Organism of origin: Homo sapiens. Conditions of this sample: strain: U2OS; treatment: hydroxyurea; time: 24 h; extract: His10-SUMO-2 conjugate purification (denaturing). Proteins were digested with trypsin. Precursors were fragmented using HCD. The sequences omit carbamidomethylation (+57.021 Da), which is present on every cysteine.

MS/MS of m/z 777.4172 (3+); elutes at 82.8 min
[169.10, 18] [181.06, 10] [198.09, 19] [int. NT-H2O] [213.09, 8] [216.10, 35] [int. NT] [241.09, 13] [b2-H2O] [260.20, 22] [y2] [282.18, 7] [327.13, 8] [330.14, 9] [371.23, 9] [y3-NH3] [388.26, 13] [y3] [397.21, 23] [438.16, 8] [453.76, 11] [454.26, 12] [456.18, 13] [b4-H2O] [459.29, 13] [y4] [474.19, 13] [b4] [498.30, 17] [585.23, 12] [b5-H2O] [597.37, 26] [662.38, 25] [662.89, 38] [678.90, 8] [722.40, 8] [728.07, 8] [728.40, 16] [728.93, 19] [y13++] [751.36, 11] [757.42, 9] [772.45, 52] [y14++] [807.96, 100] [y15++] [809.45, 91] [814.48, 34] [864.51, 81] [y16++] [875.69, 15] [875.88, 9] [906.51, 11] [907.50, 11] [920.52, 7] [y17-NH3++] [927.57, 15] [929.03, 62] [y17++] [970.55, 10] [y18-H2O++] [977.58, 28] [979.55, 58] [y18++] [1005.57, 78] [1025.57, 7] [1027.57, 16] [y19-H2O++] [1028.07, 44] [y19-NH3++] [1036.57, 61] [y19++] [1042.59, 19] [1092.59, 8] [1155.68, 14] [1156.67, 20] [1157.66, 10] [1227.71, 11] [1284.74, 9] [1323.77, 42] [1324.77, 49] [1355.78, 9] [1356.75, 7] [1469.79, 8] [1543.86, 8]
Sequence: (carb)-SQNTELASTASLLREQVAQLK (99%)
Modifications: carbamylation on the N-terminus
Molecular formula: C97H168N30O36
Calculated monoisotopic mass: 2329.2238 Da
Bond coverage: 10 of 20
Protein match: Transcription factor JunD (JUND, P17535)
Observed mass: 2329.230 Da
Order not shown by the fragments: S1-Q2, T9-V17, L20-K21
Probable co-eluting peptide: RLIDVPDPVPALDLGQQLQLK [z=3] - b4 498.30, b5 597.37, b7 809.45, y7 814.48, b8 906.51, y8 927.57, b9 1005.57, y9 1042.59, y10 1155.68, y12 1323.77